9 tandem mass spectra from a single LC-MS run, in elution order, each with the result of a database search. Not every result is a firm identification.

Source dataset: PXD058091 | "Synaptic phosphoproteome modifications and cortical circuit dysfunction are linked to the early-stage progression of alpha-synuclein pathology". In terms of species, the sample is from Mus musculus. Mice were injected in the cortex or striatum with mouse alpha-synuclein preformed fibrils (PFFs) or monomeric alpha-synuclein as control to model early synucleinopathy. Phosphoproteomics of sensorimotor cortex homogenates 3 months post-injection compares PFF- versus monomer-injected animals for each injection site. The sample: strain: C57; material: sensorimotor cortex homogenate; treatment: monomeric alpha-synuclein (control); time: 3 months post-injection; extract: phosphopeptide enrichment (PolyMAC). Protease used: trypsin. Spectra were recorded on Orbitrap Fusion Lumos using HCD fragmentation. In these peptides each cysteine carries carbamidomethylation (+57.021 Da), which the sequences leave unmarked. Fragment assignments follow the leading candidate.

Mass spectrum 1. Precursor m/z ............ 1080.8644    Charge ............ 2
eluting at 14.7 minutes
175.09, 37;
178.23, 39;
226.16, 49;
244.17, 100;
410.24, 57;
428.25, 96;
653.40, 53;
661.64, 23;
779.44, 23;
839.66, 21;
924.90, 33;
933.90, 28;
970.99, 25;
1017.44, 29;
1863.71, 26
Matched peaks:
| m/z | ion |
|---|---|
| 244.17 | y2+ +PK |
| 428.25 | y4+ +PS |
| 653.40 | y6+ +PK |
| 226.16 | y2-H2O+ |
| 410.24 | y4-H2O+ |
| 175.09 | a2+ |
Suggested sequence: AMGDEDS(ph)GDS(ph)DTS(ph)PKPSPK [0.30]; or AMGDEDSGDS(ph)DT(ph)S(ph)PKPSPK [0.15]; or AMGDEDS(ph)GDSDT(ph)S(ph)PKPSPK [0.10]

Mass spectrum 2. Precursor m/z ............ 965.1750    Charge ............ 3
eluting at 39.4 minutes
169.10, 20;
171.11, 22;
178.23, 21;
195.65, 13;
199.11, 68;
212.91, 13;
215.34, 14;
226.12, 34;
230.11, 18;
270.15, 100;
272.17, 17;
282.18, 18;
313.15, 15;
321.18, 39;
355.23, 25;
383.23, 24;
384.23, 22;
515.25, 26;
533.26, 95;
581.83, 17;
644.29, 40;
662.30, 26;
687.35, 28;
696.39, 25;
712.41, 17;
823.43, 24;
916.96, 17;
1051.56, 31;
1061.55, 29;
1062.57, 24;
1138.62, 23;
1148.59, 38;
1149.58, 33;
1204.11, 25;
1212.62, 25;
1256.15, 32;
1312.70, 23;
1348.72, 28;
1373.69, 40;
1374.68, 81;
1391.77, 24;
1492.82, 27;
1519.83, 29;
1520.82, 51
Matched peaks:
| m/z | ion |
|---|---|
| 321.18 | y3+ +SSK |
| 533.26 | y5+ +PD |
| 662.30 | y6+ +E |
| 1061.55 | y10+ |
| 1148.59 | y11+ +S |
| 1373.69 | y13+ +PQ |
| 687.35 | y13++ |
| 916.96 | y17++ |
| 1212.62 | y22++ |
| 1256.15 | y23++ +S |
| 1312.70 | y24++ +L |
| 199.11 | b2+ +TP |
| 270.15 | b3+ +A |
| 383.23 | b4+ +L |
| 581.83 | b11++ |
| 1391.77 | b13+ +TQ |
| 696.39 | b13++ |
| 1520.82 | b14+ +Q(deam) |
| 515.25 | y5-H2O+ |
| 644.29 | y6-H2O+ |
| 1204.11 | y22-NH3++ |
| 171.11 | a2+ |
| 355.23 | a4+ |
| 1492.82 | a14+ |
| 169.10 | int(PA) |
| 226.12 | int(PQ) |
| 230.11 | int(TQ) |
| 282.18 | int(PAL) |
| 313.15 | int(SPQ) |
Suggested sequence: TPALSPQRPLTTQQ(deam)PQSGTLKEPDSSK [0.85]; or TPALSPQRPLTTQQPQ(deam)SGTLKEPDSSK [0.05]
Modifications: deamidation on Q14
Theoretical neutral mass: 2892.4829 Da
Error: +7.0 ppm

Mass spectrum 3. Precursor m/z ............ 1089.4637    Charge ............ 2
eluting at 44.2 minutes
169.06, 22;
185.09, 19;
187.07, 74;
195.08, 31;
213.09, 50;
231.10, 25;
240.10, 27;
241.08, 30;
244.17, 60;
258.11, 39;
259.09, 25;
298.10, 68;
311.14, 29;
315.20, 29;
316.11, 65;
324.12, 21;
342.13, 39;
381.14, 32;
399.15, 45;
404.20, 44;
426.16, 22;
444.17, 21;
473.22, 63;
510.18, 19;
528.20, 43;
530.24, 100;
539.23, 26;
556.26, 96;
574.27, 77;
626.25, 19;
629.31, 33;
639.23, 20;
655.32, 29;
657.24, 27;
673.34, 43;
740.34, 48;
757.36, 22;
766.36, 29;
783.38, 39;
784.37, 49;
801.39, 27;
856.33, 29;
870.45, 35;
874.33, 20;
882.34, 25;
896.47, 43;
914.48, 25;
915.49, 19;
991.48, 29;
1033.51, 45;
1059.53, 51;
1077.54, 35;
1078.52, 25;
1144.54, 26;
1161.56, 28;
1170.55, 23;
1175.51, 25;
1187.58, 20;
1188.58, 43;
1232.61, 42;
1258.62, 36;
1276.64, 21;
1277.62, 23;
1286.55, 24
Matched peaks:
| m/z | ion |
|---|---|
| 244.17 | y2+ +PK |
| 404.20 | y3+ +C |
| 1175.51 | y9+ |
| 231.10 | b2+ +ET |
| 874.33 | b8+ |
| 473.22 | y4-H3PO4+ |
| 574.27 | y5-H3PO4+ |
| 673.34 | y6-H3PO4+ |
| 801.39 | y7-H3PO4+ |
| 882.34 | y7-NH3+ |
| 914.48 | y8-H3PO4+ |
| 1077.54 | y9-H3PO4+ |
| 1286.55 | y10-NH3+ |
| 1276.64 | y11-H3PO4+ |
| 213.09 | b2-H2O+ |
| 342.13 | b3-H2O+ |
| 399.15 | b4-H2O+ |
| 528.20 | b5-H2O+ |
| 657.24 | b6-H2O+ |
| 856.33 | b8-H2O+ |
| 298.10 | int(EGE-H2O) |
| 316.11 | int(EGE) |
| 444.17 | int(GEEQ) |
Suggested sequence: ETEGEEQAQYLQVTS(ph)CPK via the M+1 peak [0.95]
Modifications: phosphorylation on S15
Theoretical neutral mass: 2175.9031 Da

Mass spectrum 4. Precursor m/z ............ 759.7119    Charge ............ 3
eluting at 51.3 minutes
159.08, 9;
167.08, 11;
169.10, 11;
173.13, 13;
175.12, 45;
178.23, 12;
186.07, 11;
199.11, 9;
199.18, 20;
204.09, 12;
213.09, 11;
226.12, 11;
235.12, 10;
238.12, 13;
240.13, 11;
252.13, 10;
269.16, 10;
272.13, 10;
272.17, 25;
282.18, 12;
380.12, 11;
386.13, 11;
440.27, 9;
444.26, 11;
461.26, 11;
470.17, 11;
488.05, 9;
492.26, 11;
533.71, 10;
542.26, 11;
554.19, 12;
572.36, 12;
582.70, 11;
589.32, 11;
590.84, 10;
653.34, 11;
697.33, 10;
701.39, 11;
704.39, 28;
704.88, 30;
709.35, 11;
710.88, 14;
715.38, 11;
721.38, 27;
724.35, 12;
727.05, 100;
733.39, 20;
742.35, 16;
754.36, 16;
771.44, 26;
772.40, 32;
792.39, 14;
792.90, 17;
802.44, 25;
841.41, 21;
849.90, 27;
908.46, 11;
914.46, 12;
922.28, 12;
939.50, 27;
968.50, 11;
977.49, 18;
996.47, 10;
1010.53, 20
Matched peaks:
| m/z | ion |
|---|---|
| 175.12 | y1+ +R |
| 572.36 | y5+ |
| 701.39 | y6+ +E |
| 802.44 | y7+ +T |
| 939.50 | y8+ +H |
| 1010.53 | y9+ +A |
| 590.84 | y11++ +GI |
| 792.39 | y16++ |
| 272.13 | y2-NH3+ |
| 461.26 | y8-H2O++ |
| 282.18 | b3-H3PO4+ |
| 792.90 | y16++ M+1 |
Suggested sequence: VLS(ph)AKNGSSGDGIAHTEGILNR via the M+1 peak [0.45]; or VLS(ph)AKN(deam)GSSGDGIAHTEGILNR [0.35]

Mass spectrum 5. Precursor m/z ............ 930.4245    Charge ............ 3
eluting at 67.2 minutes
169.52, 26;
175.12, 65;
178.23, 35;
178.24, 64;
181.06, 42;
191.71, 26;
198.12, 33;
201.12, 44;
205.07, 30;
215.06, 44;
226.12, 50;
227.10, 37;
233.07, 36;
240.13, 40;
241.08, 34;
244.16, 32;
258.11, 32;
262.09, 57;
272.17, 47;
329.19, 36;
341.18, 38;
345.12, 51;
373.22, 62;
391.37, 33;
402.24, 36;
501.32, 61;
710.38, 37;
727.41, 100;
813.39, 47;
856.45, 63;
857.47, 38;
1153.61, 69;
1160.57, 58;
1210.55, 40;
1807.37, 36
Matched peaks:
| m/z | ion |
|---|---|
| 175.12 | y1+ +R |
| 373.22 | y3+ +PT |
| 501.32 | y4+ +K |
| 727.41 | y6+ +PE |
| 856.45 | y7+ +E |
| 1153.61 | y10+ +PTV |
| 262.09 | b2+ +NM(ox) |
| 710.38 | y6-NH3+ |
| 345.12 | b3-H2O+ |
Suggested sequence: NM(ox)TVEQLLTGS(ph)PTS(ph)PTVEPEKPTR via the M+1 peak [0.45]; or NM(ox)TVEQLLTGSPT(ph)S(ph)PTVEPEKPTR via the M+1 peak [0.10]; or NM(ox)TVEQLLT(ph)GS(ph)PTSPTVEPEKPTR via the M+1 peak [0.05]; or NM(ox)TVEQLLT(ph)GSPTS(ph)PTVEPEKPTR via the M+1 peak [0.05]

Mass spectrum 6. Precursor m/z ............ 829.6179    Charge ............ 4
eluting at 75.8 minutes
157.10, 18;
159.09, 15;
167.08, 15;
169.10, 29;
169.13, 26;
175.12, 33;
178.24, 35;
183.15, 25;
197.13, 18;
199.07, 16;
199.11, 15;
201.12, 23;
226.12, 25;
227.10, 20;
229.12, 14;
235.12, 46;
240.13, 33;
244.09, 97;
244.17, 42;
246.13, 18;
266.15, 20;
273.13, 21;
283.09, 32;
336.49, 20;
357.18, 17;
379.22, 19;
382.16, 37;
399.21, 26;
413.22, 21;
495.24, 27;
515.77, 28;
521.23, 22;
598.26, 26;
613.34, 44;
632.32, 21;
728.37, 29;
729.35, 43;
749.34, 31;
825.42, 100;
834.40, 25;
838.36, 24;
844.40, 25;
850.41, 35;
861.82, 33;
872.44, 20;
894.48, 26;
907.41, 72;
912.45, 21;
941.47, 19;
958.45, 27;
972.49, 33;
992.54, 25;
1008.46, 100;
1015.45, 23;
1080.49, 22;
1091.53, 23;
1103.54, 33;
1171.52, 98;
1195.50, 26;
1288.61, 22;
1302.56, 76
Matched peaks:
| m/z | ion |
|---|---|
| 175.12 | y1+ +R |
| 399.21 | y3+ +HS |
| 613.34 | y5+ +TI |
| 728.37 | y6+ +D |
| 825.42 | y7+ +P |
| 413.22 | y7++ |
| 972.49 | y8+ +F |
| 1103.54 | y9+ +M |
| 1015.45 | y17++ |
| 1302.56 | b24-H3PO4++ |
Suggested sequence: ASDPHLGTLS(ph)PEDSELETHDMFPDTIHSR via the M+1 peak [0.50]; or AS(ph)DPHLGTLSPEDSELETHDMFPDTIHSR via the M+1 peak [0.25]; or ASDPHLGT(ph)LSPEDSELETHDMFPDTIHSR via the M+1 peak [0.10]

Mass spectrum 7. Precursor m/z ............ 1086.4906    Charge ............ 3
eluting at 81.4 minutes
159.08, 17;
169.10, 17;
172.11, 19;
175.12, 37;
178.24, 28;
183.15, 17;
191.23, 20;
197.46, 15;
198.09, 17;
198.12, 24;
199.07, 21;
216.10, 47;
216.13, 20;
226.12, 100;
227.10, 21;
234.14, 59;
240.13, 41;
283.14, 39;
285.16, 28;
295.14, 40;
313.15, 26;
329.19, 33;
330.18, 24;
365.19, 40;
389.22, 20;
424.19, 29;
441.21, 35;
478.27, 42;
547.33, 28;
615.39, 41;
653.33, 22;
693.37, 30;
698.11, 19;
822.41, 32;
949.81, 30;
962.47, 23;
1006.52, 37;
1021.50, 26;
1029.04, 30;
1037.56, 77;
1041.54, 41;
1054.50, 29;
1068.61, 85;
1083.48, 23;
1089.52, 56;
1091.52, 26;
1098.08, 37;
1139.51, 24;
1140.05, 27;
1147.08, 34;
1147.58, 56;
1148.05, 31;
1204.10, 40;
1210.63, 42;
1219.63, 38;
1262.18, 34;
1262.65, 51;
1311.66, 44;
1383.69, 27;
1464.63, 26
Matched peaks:
| m/z | ion |
|---|---|
| 234.14 | y2+ +SK |
| 365.19 | y3+ +M |
| 478.27 | y4+ +L |
| 693.37 | y6+ +SQ |
| 822.41 | y7+ +E |
| 159.08 | b2+ +SA |
| 216.10 | b3+ +G |
| 313.15 | b4+ +P |
| 441.21 | b5+ +Q |
| 216.13 | y2-H2O+ |
| 1089.52 | y10-H3PO4+ |
| 1139.51 | y20-H3PO4++ |
| 1464.63 | y25-NH3++ |
| 198.09 | b3-H2O+ |
| 295.14 | b4-H2O+ |
| 424.19 | b5-NH3+ |
| 285.16 | a4+ |
| 226.12 | int(AGP) |
| 283.14 | int(GPQ) |
| 329.19 | int(SQL) |
Suggested sequence: SAGPQSQLLASVIAEKS(ph)RS(ph)PS(ph)TESQLMSK [0.30]; or SAGPQSQLLAS(ph)VIAEKSRS(ph)PS(ph)TESQLMSK [0.15]; or SAGPQSQLLASVIAEKS(ph)RS(ph)PST(ph)ESQLMSK [0.15]; or SAGPQSQLLAS(ph)VIAEKSRS(ph)PST(ph)ESQLMSK [0.10]

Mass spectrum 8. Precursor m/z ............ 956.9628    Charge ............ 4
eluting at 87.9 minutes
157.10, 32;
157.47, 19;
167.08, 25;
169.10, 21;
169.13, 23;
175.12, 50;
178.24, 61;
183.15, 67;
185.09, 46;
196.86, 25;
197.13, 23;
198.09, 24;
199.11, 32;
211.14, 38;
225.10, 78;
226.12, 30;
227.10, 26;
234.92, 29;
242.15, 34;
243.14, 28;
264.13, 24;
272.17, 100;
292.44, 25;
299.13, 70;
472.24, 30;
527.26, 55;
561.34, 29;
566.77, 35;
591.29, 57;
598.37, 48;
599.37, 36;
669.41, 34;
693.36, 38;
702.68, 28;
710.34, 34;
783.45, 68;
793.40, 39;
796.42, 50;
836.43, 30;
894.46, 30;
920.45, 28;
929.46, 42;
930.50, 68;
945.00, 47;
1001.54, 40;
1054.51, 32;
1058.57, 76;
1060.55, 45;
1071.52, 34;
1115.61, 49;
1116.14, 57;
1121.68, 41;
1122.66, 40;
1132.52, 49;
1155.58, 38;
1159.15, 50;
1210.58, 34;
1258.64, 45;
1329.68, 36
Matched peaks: no assignments
Suggested sequence: no peptide assigned

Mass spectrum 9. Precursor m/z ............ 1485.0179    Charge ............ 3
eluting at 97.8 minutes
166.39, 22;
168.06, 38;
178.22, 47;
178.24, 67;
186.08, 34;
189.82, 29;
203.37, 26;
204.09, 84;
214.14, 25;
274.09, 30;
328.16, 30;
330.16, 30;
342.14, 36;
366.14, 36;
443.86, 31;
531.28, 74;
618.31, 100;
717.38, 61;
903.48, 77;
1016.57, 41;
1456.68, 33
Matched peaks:
| m/z | ion |
|---|---|
| 531.28 | y5+ |
| 618.31 | y6+ +S |
| 717.38 | y7+ +V |
| 903.48 | y9+ +SV |
| 1016.57 | y10+ +L |
| 342.14 | b3-NH3+ |
Suggested sequence: TQEPAEPQKDELLGFTDQSFS(ph)PEDAES(ph)LSVLSVVSPDTAK via the M+1 peak [0.15]; or TQEPAEPQKDELLGFTDQSFS(ph)PEDAESLS(ph)VLSVVSPDTAK via the M+1 peak [0.10]